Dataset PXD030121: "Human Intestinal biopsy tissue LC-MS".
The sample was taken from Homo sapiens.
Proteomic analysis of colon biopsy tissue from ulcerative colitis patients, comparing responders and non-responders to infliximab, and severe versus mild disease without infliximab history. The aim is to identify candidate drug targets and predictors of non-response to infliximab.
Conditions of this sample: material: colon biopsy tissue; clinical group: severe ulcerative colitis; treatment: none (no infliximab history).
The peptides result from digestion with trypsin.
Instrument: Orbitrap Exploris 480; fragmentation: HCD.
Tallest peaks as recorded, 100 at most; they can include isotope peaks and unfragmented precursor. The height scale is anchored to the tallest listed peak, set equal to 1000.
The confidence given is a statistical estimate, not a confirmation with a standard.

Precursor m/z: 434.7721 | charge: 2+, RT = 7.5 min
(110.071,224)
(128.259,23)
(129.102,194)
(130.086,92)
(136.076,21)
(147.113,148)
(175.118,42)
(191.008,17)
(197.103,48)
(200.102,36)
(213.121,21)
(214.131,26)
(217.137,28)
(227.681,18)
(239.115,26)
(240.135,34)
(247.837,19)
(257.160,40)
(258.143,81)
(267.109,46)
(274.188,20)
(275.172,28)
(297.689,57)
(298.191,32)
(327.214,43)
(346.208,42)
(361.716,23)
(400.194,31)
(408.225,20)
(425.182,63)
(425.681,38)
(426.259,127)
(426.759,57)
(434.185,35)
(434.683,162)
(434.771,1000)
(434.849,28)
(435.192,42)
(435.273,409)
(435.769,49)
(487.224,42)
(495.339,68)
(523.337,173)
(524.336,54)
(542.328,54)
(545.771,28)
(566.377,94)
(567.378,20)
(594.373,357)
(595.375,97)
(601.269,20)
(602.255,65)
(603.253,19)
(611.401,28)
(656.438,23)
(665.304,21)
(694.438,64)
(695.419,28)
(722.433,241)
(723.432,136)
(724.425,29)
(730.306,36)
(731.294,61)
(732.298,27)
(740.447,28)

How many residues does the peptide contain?
It contains 8 residues.

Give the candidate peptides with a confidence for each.
1. GRIPVAQK, 0.98

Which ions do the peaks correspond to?
147.113  y1
275.172  y2
346.208  y3
542.328  y5
214.131  b2
327.214  b3
523.337  b5
594.373  b6
297.689  b6++
722.433  b7
361.716  b7++
129.102  y1-H2O
130.086  y1-NH3
257.160  y2-H2O
258.143  y2-NH3
197.103  b2-NH3
495.339  a5
566.377  a6
694.438  a7
426.259  precursor-NH3++
434.771  precursor++
200.102  int AQ
298.191  b6++ isotope
426.759  precursor-NH3++ isotope
435.273  precursor++ isotope
524.336  b5 isotope
567.378  a6 isotope
595.375  b6 isotope
723.432  b7 isotope